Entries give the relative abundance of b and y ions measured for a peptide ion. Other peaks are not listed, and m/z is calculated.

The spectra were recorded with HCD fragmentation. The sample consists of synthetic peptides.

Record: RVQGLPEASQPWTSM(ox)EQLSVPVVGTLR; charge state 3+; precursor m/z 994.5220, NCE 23
175.119 , 6 <y1>
446.272 , 17 <y4>
545.341 , 11 <y5>
554.341 , 39 <b5>
741.462 , 100 <y7>
840.530 , 17 <y8>
851.473 , 11 <b8>
927.562 , 39 <y9>
938.505 , 6 <b9>
958.501 , 22 <y17²⁺>
971.460 , 11 <b17²⁺>
1028.002 , 11 <b18²⁺>
1040.646 , 11 <y10>
1066.564 , 50 <b10>
1168.705 , 11 <y11>
1349.696 , 11 <b12>
1450.744 , 6 <b13>

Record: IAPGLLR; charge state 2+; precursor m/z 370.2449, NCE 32
175.119 , 18 <y1>
185.128 , 13 <b2>
278.184 , 87 <y5²⁺>
288.203 , 6 <y2>
401.287 , 14 <y3>
458.309 , 100 <y4>
555.361 , 86 <y5>
626.398 , 11 <y6>

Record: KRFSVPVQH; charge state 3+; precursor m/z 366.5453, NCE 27
156.077 , 49 <y1>
240.632 , 100 <y4²⁺>
260.156 , 9 <b4²⁺>
284.135 , 21 <y2>
285.203 , 3 <b2>
309.690 , 13 <b5²⁺>
358.216 , 4 <b6²⁺>
383.204 , 26 <y3>
407.750 , 3 <b7²⁺>
432.272 , 4 <b3>
480.257 , 97 <y4>
485.267 , 2 <y8²⁺>
519.304 , 21 <b4>
618.372 , 30 <b5>
814.493 , 3 <b7>

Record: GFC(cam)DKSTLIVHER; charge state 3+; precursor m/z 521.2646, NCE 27
175.119 , 11 <y1>
205.097 , 12 <b2>
221.114 , 12 <y3²⁺>
270.648 , 31 <y4²⁺>
304.162 , 14 <y2>
327.190 , 18 <y5²⁺>
365.128 , 4 <b3>
383.732 , 5 <y6²⁺>
398.668 , 3 <b7²⁺>
441.220 , 76 <y3>
455.210 , 7 <b8²⁺>
477.772 , 7 <y8²⁺>
480.155 , 3 <b4>
511.752 , 18 <b9²⁺>
540.289 , 91 <y4>
541.819 , 11 <y9²⁺>
599.333 , 20 <y10²⁺>
653.373 , 41 <y5>
679.348 , 100 <y11²⁺>
695.282 , 3 <b6>
766.457 , 8 <y6>
796.329 , 20 <b7>
909.413 , 51 <b8>
954.537 , 7 <y8>
1022.498 , 21 <b9>
1121.566 , 4 <b10>

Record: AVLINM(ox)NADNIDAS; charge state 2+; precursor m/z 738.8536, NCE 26
106.050 , 20 <y1>
171.113 , 50 <b2>
177.087 , 50 <y2>
284.197 , 100 <b3>
292.114 , 30 <y3>
397.281 , 50 <b4>
511.324 , 10 <b5>
658.359 , 20 <b6>
772.402 , 10 <b7>
843.439 , 20 <b8>
958.466 , 20 <b9>
1072.509 , 60 <b10>
1185.593 , 30 <b11>
1300.620 , 20 <b12>

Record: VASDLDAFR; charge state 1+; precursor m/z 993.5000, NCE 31
171.113 , 4 <b2>
175.119 , 41 <y1>
322.187 , 6 <y2>
373.172 , 10 <b4>
393.224 , 100 <y3>
508.251 , 6 <y4>
601.283 , 14 <b6>
621.336 , 85 <y5>

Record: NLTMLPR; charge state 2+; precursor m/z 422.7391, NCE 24
175.119 , 4 <y1>
228.134 , 19 <b2>
272.172 , 9 <y2>
309.176 , 1 <y5²⁺>
329.182 , 4 <b3>
365.718 , 1 <y6²⁺>
385.256 , 13 <y3>
516.296 , 29 <y4>
573.307 , 2 <b5>
617.344 , 100 <y5>
730.428 , 2 <y6>

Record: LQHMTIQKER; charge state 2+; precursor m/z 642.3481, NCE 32
175.119 , 17 <y1>
242.150 , 15 <b2>
304.162 , 6 <y2>
379.209 , 31 <b3>
432.257 , 5 <y3>
453.247 , 4 <y7²⁺>
510.249 , 6 <b4>
521.777 , 100 <y8²⁺>
560.315 , 11 <y4>
585.806 , 7 <y9²⁺>
611.297 , 14 <b5>
673.399 , 12 <y5>
724.381 , 2 <b6>
774.447 , 46 <y6>
905.487 , 50 <y7>
1042.546 , 50 <y8>

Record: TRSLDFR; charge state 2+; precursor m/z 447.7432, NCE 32
175.119 , 9 <y1>
258.156 , 3 <b2>
287.153 , 1 <b5²⁺>
322.187 , 100 <y2>
345.188 , 2 <b3>
397.219 , 1 <y6²⁺>
437.214 , 2 <y3>
458.272 , 2 <b4>
550.298 , 1 <y4>
573.299 , 75 <b5>
637.330 , 11 <y5>
720.367 , 2 <b6>

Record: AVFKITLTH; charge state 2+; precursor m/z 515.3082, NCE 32
156.077 , 100 <y1>
171.113 , 21 <b2>
257.124 , 27 <y2>
318.181 , 5 <b3>
356.721 , 11 <y6²⁺>
370.208 , 9 <y3>
430.255 , 32 <y7²⁺>
446.276 , 3 <b4>
471.256 , 31 <y4>
479.790 , 5 <y8²⁺>
559.360 , 10 <b5>
584.340 , 49 <y5>
660.408 , 9 <b6>
712.435 , 30 <y6>
773.492 , 3 <b7>
859.504 , 39 <y7>
874.540 , 3 <b8>